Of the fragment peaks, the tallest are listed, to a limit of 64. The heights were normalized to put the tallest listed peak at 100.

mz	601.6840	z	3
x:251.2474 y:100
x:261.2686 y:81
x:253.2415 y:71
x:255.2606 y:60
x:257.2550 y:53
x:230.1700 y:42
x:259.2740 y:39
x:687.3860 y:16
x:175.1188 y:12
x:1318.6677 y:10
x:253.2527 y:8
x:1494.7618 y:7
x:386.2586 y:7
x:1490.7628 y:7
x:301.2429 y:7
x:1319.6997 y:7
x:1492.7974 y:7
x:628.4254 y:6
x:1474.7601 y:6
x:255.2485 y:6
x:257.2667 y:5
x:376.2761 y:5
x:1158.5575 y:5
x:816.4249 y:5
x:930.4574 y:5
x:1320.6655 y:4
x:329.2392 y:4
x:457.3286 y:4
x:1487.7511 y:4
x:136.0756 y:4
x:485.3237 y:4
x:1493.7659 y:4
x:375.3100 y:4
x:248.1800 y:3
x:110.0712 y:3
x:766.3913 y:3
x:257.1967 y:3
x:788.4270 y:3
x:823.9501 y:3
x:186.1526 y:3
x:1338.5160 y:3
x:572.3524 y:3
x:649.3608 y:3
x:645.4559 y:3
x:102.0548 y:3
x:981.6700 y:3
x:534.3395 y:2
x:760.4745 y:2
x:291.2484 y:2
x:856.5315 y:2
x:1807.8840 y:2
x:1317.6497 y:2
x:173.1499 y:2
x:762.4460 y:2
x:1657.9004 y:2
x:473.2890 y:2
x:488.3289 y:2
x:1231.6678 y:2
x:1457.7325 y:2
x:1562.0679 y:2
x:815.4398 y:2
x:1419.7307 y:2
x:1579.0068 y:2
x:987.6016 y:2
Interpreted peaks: 102.0548 (Imm-E), 175.1188 (y1), 230.1700 (tag ion), 301.2429 (a1), 329.2392 (b1), 386.2586 (b2), 457.3286 (a3), 485.3237 (b3), 572.3524 (b4), 628.4254 (y3-NH3), 645.4559 (y3), 687.3860 (b5), 760.4745 (y4), 788.4270 (a6), 816.4249 (b6), 856.5315 (y5-NH3), 930.4574 (b7), 987.6016 (y6), 1158.5575 (b9), 1231.6678 (y8)
Best match: [TMT6plex]-VGVSDENLDK[TMT6plex]LR, 90%
Mods: a TMT 6/10/11-plex tag on the N-terminus and a TMT 6/10/11-plex tag on K10 | Intensity explained: 20% | Protein: Uncharacterized protein (MGAL_10B001640, A0A8B6D0V5) | Taxon: Mytilus galloprovincialis | Observed mass: 1802.030 Da | Order taken from the database: K10-L11

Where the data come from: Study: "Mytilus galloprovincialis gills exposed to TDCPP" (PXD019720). Sample organism: Mytilus galloprovincialis. Experimental condition: run type: fraction series; material: gills; mixed conditions: control, solvent control (acetone) and TDCPP 10 µg/L at 7 and 28 days; extract: high pH reversed-phase peptide fraction; fraction: fraction 4. Proteolysis: trypsin. The instrument was LTQ Orbitrap Elite.